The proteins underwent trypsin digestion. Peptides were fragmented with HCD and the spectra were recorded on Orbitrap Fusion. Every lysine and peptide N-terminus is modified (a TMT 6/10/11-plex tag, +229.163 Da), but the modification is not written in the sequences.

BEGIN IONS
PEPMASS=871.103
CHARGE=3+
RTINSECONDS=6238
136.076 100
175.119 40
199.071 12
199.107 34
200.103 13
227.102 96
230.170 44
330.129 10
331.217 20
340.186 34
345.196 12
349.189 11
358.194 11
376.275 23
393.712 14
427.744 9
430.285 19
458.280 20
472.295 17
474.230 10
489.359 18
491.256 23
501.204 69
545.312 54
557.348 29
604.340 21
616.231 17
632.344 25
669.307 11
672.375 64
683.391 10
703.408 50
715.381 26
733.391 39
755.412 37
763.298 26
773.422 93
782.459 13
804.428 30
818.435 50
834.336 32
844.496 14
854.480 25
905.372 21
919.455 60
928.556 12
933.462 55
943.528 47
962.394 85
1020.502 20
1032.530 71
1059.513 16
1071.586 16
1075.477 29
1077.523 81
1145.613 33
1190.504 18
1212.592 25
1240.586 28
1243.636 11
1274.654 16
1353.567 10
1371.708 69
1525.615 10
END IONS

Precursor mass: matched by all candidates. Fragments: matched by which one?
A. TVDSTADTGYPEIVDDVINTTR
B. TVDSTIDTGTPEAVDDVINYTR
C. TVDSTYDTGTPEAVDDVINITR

A, i.e. TVDSTADTGYPEIVDDVINTTR. The matched b and y ions number 20 for A, 6 for B and 6 for C.

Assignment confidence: 99%
Ion assignments: 136.076 is immonium Y; 227.102 is internal PE; 1077.523 is b9; 1032.530 is y9; 1371.708 is y12; 919.455 is b7; 933.462 is y8; 545.312 is b3; 818.435 is y7; 703.408 is y6; 230.170 is cleaved tag; 175.119 is y1; 733.391 is b5; 340.186 is internal PEI; 199.107 is internal PE-CO; 1145.613 is y10; 804.428 is b6; 1240.586 is b10; 715.381 is b5-H2O; 1212.592 is a10; 632.344 is b4; 491.256 is y4; 604.340 is y5; 331.217 is b1; 1020.502 is b8; 430.285 is b2; 1274.654 is y11; 1059.513 is b9-H2O; 669.307 is internal PEIVDD; 330.129 is internal VDD; 474.230 is y4-NH3
Likely co-fragmented peptide: DLVDTVAQGDYDIGAAFDGDGDR (3+), giving 458.280 is b2; 557.348 is b3; 672.375 is b4; 773.422 is b5; 943.528 is b7; 1071.586 is b8; 1243.636 is b10